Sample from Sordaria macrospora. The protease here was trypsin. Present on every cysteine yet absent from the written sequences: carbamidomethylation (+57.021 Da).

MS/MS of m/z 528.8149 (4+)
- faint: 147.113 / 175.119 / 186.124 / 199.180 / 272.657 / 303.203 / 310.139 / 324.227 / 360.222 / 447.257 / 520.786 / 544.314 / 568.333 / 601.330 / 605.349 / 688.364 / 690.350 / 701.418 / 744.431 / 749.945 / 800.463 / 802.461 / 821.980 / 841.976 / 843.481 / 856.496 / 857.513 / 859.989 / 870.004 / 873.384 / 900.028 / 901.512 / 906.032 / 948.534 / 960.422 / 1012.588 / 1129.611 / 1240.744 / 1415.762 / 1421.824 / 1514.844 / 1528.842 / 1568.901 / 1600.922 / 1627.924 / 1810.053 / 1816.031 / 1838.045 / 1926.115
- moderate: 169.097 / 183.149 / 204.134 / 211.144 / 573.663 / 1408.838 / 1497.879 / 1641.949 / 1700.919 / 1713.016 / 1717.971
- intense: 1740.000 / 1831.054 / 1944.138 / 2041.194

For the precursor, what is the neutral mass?
In daltons, 2111.230, from (m/z − 1.00728) × 4.

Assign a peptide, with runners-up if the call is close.
APILPPDRRPVVISGPSGVGK, secure, 99%

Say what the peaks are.
147.113 -> y1 | 204.134 -> y2 | 303.203 -> y3 | 360.222 -> y4 | 447.257 -> y5 | 544.314 -> y6 | 272.657 -> y6++ | 601.330 -> y7 | 688.364 -> y8 | 1408.838 -> y14 | 1717.971 -> y17 | 1831.054 -> y18 | 1944.138 -> y19 | 2041.194 -> y20 | 169.097 -> b2 | 186.124 -> y2-H2O | 1926.115 -> y19-H2O | 1012.588 -> y20-NH3++ | 183.149 -> int(PI-CO) | 211.144 -> int(PI) | 310.139 -> int(PPD) | 324.227 -> int(PIL)

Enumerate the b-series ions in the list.
b2.

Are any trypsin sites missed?
Number missed: 1, directly after R8.

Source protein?
guanylate kinase (SMACR_01050, A0A8S8ZW15), residues 21 to 41.